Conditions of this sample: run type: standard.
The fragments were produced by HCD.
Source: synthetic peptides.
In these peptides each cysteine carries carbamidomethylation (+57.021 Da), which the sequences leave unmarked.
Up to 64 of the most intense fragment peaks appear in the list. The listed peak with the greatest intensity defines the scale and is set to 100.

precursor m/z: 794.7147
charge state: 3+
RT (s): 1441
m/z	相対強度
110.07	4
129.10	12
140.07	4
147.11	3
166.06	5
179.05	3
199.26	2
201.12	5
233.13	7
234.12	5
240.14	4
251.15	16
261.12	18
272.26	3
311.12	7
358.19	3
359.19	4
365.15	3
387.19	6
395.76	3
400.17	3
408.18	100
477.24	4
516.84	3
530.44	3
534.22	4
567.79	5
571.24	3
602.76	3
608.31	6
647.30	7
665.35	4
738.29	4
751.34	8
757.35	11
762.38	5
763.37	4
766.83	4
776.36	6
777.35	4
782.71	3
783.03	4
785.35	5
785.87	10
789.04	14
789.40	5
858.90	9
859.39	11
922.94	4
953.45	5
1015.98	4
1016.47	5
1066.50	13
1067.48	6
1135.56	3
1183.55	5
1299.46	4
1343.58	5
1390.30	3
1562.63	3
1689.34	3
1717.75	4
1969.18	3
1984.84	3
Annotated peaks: 608.31 [y5], 953.45 [y8], 477.24 [y8++], 1183.55 [y10], 1343.58 [y11], 858.90 [y14++], 922.94 [y15++], 1015.98 [y17++], 1066.50 [y18++], 251.15 [b2], 789.04 [p-NH3+++], 110.07 [imm. H]
Matches: {"IHTGEKPYICTECGKAFTNR": "good, 90%"}
Modifications: only the fixed ones; Molecular formula: C102H160N30O32S2; Measured neutral mass: 2381.122 Da